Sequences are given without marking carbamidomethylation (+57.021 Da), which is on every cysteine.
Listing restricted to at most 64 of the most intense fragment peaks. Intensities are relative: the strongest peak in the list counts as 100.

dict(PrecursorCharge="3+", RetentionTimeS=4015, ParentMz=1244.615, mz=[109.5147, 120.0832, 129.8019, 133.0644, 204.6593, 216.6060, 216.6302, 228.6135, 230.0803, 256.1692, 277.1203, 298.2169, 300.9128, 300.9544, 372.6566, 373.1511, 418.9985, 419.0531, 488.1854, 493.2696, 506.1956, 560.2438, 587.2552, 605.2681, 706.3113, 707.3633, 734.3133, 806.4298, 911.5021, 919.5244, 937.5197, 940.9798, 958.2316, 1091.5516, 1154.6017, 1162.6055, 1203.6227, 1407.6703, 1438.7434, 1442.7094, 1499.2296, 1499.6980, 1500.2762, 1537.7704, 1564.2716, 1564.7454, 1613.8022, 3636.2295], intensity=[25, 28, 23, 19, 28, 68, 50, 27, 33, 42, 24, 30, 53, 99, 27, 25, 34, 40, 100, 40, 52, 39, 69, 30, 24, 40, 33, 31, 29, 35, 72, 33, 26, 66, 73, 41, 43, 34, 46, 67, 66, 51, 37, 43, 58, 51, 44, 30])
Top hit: EFNDVELGEYEVGQEIKVDVFEAGDIVDVTGTSK picked at isotope +1, 0.35 or EFNDVELGEYEVGQ(deam)EIKVDVFEAGDIVDVTGTSK, 0.30 or none of these, 0.35
Peak identities (top candidate): Imm-F (120.0832) | int. ND (230.0803) | b2 (277.1203) | b3-H2O (373.1511) | b4-H2O (488.1854) | y5 (493.2696) | b4 (506.1956) | b5-H2O (587.2552) | b5 (605.2681) | a6 (706.3113) | y7 (707.3633) | b6 (734.3133) | y8 (806.4298) | y9 (919.5244) | y11 (1091.5516) | y12 (1162.6055) | y23(2+) (1203.6227) | y14 (1438.7434) | y27(2+) (1442.7094) | y28(2+) (1499.2296) | y15 (1537.7704)

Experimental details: Peptides were generated by digestion with trypsin. Acquisition: HCD on Q Exactive HF-X.